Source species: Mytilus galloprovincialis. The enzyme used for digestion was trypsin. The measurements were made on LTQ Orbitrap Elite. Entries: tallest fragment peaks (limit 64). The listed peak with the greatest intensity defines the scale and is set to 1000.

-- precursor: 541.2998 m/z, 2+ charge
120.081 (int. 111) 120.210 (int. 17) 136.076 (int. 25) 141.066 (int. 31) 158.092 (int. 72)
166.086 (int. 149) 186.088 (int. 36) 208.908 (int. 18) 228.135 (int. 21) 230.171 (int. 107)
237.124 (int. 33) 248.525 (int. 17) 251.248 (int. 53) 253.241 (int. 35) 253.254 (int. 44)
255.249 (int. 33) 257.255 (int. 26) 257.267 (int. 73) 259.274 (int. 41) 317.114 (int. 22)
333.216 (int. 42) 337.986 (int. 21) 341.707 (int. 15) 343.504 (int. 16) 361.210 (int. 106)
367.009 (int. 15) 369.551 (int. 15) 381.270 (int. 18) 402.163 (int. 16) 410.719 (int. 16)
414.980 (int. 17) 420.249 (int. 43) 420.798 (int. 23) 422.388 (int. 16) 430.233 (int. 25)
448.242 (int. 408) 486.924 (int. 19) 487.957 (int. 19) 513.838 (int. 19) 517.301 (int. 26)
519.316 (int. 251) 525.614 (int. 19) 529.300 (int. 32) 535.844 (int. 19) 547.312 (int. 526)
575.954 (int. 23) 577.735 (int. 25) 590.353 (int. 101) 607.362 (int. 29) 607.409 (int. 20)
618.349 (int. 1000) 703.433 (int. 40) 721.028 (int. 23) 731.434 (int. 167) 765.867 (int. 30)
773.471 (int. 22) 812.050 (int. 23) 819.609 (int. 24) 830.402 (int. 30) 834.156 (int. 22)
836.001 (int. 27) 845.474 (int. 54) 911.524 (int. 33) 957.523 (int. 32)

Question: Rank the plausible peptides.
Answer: [TMT6plex]-MSVAINAF
Match confidence: 0.99

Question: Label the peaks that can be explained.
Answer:
b4	618.349
b3	547.312
b2	448.242
a3	519.316
b5	731.434
y1	166.086
imm F	120.081
intact tag	230.171
b1	361.210
a4	590.353
int(NA-CO)	158.092
b6	845.474
a2	420.249
a1	333.216
a5	703.433
int(NA)	186.088
y2	237.124
b3-H2O	529.300
b2-H2O	430.233
int(IN)	228.135